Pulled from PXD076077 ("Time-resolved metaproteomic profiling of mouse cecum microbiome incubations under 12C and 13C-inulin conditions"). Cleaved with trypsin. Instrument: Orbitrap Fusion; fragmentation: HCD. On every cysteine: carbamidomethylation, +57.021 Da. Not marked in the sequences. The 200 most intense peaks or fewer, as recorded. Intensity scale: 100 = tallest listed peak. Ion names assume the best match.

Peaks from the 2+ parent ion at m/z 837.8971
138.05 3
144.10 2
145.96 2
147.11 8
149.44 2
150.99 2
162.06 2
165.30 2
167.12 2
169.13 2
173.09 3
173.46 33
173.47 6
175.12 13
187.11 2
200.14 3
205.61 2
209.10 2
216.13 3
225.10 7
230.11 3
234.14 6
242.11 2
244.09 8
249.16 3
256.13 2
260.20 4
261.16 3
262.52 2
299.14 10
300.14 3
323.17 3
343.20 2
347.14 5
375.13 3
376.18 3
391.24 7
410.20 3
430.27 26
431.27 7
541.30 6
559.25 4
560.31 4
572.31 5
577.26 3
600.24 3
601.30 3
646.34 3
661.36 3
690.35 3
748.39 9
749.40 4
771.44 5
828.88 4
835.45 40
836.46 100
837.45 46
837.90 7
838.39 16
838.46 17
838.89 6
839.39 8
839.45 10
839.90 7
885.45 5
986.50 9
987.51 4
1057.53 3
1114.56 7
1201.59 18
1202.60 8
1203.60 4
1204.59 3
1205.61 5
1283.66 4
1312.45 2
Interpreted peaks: y(1)+ (175.12); y(5)+ (560.31); y(6)+ (661.36); y(7)+ (748.39); y(8)+ (885.45); y(9)+ (986.50); y(10)+ (1057.53); y(11)+ (1114.56); y(12)+ (1201.59); y(12)++ (601.30); b(3)+ (244.09); b(4)+ (375.13); b(7)-H2O+ (600.24); a(4)+ (347.14); parent++ (837.90); int(GAT) (230.11); y(7)+ isotope (749.40); y(9)+ isotope (987.51); y(12)+ isotope (1202.60); y(12)+ 2nd isotope (1203.60)
Candidate peptides:
#1 ADGMVSGATHSTANTVR - 99%
Matched intensity: 21% | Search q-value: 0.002 | Observed mass: 1673.780 Da